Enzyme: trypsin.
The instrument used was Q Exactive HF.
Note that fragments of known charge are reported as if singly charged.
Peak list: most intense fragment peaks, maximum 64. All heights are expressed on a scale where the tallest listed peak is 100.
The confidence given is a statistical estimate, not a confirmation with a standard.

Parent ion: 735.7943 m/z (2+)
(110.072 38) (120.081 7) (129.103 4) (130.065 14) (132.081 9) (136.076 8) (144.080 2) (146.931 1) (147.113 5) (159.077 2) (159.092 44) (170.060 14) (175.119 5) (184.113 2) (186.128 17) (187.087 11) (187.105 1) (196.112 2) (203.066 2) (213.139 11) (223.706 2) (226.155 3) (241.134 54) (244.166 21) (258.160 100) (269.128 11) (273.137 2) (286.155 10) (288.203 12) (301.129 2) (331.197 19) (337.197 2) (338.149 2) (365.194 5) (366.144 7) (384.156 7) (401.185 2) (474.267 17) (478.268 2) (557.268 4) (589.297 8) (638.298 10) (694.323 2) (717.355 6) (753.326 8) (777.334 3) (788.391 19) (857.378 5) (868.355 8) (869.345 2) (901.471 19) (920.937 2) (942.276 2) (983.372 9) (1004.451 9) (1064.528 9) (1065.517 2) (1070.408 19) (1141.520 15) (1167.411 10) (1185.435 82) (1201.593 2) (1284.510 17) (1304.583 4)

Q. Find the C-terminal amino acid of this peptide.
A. Lysine [K].

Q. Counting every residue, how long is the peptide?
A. Its length is 12 residues.

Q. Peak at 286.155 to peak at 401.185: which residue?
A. A gap of 115.030 fits aspartate (D), residue mass 115.027.

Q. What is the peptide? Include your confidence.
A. WVDSDDDC(+57.02)FSPK, probability 99%

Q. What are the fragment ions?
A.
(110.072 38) [none] (120.081 7) [imm. F] (129.103 4) [y1-H2O] (130.065 14) [none] (132.081 9) [none] (136.076 8) [none] (144.080 2) [none] (146.931 1) [none] (147.113 5) [y1] (159.077 2) [none] (159.092 44) [imm. W] (170.060 14) [none] (175.119 5) [none] (184.113 2) [none] (186.128 17) [none] (187.087 11) [none] (187.105 1) [none] (196.112 2) [none] (203.066 2) [internal DS] (213.139 11) [none] (223.706 2) [none] (226.155 3) [y2-H2O] (241.134 54) [none] (244.166 21) [y2] (258.160 100) [a2] (269.128 11) [none] (273.137 2) [none] (286.155 10) [b2] (288.203 12) [none] (301.129 2) [none] (331.197 19) [y3] (337.197 2) [none] (338.149 2) [none] (365.194 5) [none] (366.144 7) [none] (384.156 7) [none] (401.185 2) [b3] (474.267 17) [none] (478.268 2) [y4] (557.268 4) [none] (589.297 8) [none] (638.298 10) [y5] (694.323 2) [none] (717.355 6) [none] (753.326 8) [y6] (777.334 3) [none] (788.391 19) [none] (857.378 5) [none] (868.355 8) [y7] (869.345 2) [none] (901.471 19) [none] (920.937 2) [none] (942.276 2) [none] (983.372 9) [y8] (1004.451 9) [none] (1064.528 9) [none] (1065.517 2) [none] (1070.408 19) [y9] (1141.520 15) [none] (1167.411 10) [none] (1185.435 82) [y10] (1201.593 2) [none] (1284.510 17) [y11] (1304.583 4) [none]

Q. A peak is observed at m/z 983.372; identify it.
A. Ion y8 is the peak at m/z 983.372: the last 8 residues (DDDCFSPK), charge 1+.

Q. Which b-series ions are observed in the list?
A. b2 and b3.

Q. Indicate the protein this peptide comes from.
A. galacturonan 1,4-alpha-galacturonidase (BJF96_g3585, A0AA44WL13), residues 248 to 259; it is shared, with other genes numbering 1.

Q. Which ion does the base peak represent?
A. Assignment for m/z 258.160: a2, i.e. the first 2 residues (WV), charge 1+, minus CO.